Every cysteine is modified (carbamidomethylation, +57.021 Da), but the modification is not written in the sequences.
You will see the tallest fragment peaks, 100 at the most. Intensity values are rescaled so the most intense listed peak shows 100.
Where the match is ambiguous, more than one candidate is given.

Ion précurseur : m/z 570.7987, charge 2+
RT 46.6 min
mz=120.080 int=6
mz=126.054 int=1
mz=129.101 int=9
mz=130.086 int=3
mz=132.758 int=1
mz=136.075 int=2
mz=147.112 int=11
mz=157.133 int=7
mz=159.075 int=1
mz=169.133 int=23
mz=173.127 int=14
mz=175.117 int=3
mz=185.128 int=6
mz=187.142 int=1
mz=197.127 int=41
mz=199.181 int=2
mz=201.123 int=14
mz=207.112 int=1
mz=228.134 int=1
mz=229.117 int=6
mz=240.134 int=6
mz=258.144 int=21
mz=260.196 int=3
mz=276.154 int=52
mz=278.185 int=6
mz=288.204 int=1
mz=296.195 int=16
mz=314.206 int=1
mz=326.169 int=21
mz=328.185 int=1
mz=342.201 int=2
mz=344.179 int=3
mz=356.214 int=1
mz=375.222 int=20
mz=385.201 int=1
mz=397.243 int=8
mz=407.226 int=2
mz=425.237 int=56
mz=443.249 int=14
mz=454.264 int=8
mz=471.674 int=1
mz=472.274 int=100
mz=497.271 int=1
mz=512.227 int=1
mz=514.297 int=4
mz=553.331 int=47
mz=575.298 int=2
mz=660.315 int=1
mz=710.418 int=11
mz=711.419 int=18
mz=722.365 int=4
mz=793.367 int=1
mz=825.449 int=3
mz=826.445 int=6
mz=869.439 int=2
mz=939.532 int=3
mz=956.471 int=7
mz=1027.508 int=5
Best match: IASFFEADLK
Reliability: 90%
Modified residues: none; Elemental formula: C54H81N11O16; Precursor error: -3.0 ppm; Matched intensity: 14%; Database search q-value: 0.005; Protein match: Nuclear pore complex protein 15 (npp-15, P34343); Protein positions: 261-270; Taxon: Caenorhabditis elegans; Order not shown by the fragments: E6-A7
Peak labels:
y1	147.112
y2	260.196
y3	375.222
y5	575.298
y6	722.365
y7	869.439
y8	956.471
y9	1027.508
b2	185.128
y1-H2O	129.101
y1-NH3	130.086
a2	157.133
Imm-F	120.080

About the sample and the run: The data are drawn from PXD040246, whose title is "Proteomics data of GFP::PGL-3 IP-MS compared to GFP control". Species sampled: Caenorhabditis elegans. Recorded for this sample: material: embryos; treatment: heat stress (26 °C); extract: GFP-Trap immunoprecipitation. The sample was digested using trypsin. Setup: Orbitrap Exploris 480, HCD.